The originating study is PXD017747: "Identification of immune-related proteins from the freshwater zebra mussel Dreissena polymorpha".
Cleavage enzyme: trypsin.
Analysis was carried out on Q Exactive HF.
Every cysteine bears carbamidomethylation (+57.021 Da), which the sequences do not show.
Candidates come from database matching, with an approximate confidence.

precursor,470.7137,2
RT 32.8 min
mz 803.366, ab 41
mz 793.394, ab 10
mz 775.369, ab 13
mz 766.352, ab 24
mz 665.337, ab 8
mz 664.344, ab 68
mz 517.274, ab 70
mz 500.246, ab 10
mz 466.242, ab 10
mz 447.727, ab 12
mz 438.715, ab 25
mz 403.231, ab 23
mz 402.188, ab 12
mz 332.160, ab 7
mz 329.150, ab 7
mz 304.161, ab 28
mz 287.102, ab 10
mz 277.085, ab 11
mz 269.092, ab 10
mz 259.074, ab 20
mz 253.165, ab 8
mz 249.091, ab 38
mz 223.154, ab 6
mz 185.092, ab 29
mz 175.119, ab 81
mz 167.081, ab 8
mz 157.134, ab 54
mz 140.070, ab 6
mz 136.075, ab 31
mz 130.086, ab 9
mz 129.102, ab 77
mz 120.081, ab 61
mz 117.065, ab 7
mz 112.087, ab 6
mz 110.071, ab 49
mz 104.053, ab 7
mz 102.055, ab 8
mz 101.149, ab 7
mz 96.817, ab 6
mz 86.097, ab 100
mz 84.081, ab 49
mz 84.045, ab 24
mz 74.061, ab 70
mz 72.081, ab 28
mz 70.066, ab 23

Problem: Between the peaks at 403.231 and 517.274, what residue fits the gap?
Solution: A difference of 114.043 is observed; it matches asparagine (N), residue mass 114.043.

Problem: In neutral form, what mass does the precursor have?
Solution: The m/z less the proton mass (1.00728), all multiplied by 2, is 939.413 Da.

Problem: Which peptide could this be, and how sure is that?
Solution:
1) M(ox)EFNVER [99%]

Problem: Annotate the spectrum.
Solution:
m/z 72.081: imm. V
m/z 84.045: imm. E-H2O
m/z 102.055: imm. E
m/z 104.053: imm. M
m/z 112.087: imm. R-NH3
m/z 120.081: imm. F
m/z 175.119: y1
m/z 249.091: a2
m/z 259.074: b2-H2O
m/z 277.085: b2
m/z 304.161: y2
m/z 403.231: y3
m/z 438.715: precursor-CH4SO²⁺
m/z 500.246: y4-NH3
m/z 517.274: y4
m/z 664.344: y5
m/z 775.369: y6-H2O
m/z 793.394: y6

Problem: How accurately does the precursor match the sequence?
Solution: The m/z should be 470.7133 in theory, so the error is +0.9 ppm.

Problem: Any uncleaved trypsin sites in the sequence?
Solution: The peptide contains none.